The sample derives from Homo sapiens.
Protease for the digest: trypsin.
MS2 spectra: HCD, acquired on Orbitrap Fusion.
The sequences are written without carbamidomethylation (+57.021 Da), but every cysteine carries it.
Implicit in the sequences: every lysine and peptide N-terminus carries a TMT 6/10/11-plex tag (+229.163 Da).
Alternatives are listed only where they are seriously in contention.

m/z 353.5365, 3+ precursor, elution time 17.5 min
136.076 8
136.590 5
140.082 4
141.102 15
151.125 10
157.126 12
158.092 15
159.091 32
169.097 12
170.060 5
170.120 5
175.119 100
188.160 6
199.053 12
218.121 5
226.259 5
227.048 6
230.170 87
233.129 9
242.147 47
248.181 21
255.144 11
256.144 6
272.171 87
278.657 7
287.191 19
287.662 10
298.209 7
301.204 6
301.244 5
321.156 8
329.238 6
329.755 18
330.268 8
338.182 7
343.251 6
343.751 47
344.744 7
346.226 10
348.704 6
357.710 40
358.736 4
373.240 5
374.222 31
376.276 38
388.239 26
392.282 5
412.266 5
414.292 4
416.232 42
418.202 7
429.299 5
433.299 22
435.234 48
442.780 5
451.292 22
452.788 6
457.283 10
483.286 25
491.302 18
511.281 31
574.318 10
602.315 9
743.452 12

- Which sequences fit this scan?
  GSHIPYR, probability 95%

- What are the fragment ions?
  136.076	Y immonium
158.092	y1-NH3
175.119	y1
218.121	y3++
230.170	tag ion
256.144	b3++
287.191	b1
321.156	y2-NH3
338.182	y2
346.226	a2
374.222	b2
435.234	y3
483.286	a3
511.281	b3

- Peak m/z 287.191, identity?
  You are looking at b1 at m/z 287.191, which corresponds to the first residue (G), charge 1+.

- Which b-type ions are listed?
  b1, b2 and b3.

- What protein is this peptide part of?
  snRNA-activating protein complex subunit 4 (SNAPC4, Q5SXM2), residues 367 to 373; number of other genes with the same peptide: 1.